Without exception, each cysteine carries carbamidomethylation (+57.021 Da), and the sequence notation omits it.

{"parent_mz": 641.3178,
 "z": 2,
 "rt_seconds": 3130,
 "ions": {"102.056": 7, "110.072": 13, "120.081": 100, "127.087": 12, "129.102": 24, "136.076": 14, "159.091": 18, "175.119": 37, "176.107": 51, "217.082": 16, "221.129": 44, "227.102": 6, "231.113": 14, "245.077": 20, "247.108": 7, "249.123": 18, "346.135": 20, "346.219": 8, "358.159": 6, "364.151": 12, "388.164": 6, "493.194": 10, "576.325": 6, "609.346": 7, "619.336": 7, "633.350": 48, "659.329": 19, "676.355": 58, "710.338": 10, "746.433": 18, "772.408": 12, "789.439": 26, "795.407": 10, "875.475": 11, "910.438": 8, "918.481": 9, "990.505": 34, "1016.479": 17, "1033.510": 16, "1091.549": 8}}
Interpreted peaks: 102.056 -> imm. E; 120.081 -> imm. F; 175.119 -> y1; 217.082 -> int. TD; 221.129 -> a2; 231.113 -> b2-H2O; 245.077 -> int. DE; 249.123 -> b2; 346.219 -> y2; 358.159 -> int. DEL; 364.151 -> b3; 493.194 -> b4; 619.336 -> y4; 659.329 -> y5-NH3; 676.355 -> y5; 772.408 -> y6-NH3; 789.439 -> y6; 918.481 -> y7; 1016.479 -> y8-NH3; 1033.510 -> y8
Leading candidate: FTDELGCIK[Carbamyl]R
Confidence in the match: probable, 90%
Alternative assignments: n/a
Elemental formula: C54H88N16O18S; Theoretical neutral mass: 1280.6183 Da; Matched intensity: 58%; Bonds covered: 7 of 9; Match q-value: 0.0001; Organism: Dreissena polymorpha; Measured neutral mass: 1280.621 Da; Order not fixed by the main ion series: F1-T2, C7-I8

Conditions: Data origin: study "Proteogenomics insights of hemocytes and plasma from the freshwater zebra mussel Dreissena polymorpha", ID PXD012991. Source species: Dreissena polymorpha. The protein sample was treated with trypsin for digestion. Instrument: Q Exactive.